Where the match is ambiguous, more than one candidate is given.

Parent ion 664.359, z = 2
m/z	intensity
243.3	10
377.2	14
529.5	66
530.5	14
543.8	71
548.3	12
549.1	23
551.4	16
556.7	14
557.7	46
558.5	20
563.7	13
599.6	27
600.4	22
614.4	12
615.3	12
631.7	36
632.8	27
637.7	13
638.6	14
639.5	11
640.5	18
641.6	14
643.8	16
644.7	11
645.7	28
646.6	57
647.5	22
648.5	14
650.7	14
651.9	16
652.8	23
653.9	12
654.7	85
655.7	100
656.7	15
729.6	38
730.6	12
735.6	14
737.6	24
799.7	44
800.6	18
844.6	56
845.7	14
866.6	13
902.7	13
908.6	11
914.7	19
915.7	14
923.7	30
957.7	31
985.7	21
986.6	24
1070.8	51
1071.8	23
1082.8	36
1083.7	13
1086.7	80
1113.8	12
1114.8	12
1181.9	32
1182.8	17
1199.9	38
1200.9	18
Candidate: KELLDAEPGEVK
Confidence: very strong, 99%
Modified residues: none
Formula: C58H98N14O21
Cleavages seen: 8 of 11
Measured neutral mass: 1326.703 Da
Order not fixed by the main ion series: A6-E7, P8-E10
Peak assignments: 529.5: y5, 729.6: y7, 844.6: y8, 957.7: y9, 1070.8: y10, 1199.9: y11, 599.6: b5, 799.7: b7, 1082.8: b10, 1181.9: b11, 655.7: precursor-H2O++, 530.5: y5 13C, 730.6: y7 13C, 800.6: b7 13C, 845.7: y8 13C, 1071.8: y10 13C, 1083.7: b10 13C, 1200.9: y11 13C

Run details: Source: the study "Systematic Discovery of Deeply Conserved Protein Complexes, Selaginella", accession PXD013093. Origin (species): Selaginella moellendorffii. Co-fractionation mass spectrometry of a native protein extract from the spike moss Selaginella moellendorffii to discover conserved protein complexes. One extract from green tissue was separated by size exclusion chromatography and by a triple-column ion exchange series, and each fraction was analysed by LC-MS/MS. Sample conditions: run type: fraction series; material: green tissue; extract: native protein extract, size exclusion chromatography; fraction: SEC fraction 20. The peptides result from digestion with trypsin. Source instrument: Orbitrap Fusion Lumos. Fragment m/z values are accurate only to about 0.5.